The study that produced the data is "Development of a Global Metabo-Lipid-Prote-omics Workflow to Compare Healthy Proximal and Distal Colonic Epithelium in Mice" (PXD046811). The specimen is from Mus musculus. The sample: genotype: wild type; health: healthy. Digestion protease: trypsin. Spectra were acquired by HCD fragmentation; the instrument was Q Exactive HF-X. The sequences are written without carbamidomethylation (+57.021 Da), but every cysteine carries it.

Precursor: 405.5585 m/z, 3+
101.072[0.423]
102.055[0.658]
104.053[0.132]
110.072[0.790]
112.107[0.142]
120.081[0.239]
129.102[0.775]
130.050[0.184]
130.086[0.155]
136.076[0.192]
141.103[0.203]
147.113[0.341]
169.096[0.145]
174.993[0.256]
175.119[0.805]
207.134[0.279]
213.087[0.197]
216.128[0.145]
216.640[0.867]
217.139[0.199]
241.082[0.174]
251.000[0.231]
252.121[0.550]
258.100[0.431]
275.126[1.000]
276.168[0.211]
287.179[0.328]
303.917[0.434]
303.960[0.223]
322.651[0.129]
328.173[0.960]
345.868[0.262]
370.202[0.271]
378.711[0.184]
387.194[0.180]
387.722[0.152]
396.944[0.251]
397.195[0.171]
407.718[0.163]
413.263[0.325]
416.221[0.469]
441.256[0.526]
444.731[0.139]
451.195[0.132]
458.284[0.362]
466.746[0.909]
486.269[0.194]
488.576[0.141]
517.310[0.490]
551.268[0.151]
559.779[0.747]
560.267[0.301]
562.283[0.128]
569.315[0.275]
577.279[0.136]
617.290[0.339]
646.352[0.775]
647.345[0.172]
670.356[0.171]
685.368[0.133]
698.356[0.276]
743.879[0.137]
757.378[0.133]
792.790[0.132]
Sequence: RGNIQEIQTR [0.99]
Formula: C49H87N19O17
Calculated mass: 1213.6527 Da
Mass error: +0.8 ppm
Share of listed intensity explained: 29%
Cleavages seen: 6 of 9
From protein: Ribosome-releasing factor 2, mitochondrial (Gfm2, Q8R2Q4)
Position in protein: 709-718
Order not shown by the fragments: R1-N3, I7-Q8
Matched peaks:
mz,ion
175.12,y_1+
276.17,y_2+
517.31,y_4+
646.35,y_5+
328.17,b_3+
441.26,b_4+
569.32,b_5+
698.36,b_6+
387.19,y_3-NH3+
757.38,y_6-NH3+
413.26,a_4+
101.07,imm. Q
102.06,imm. E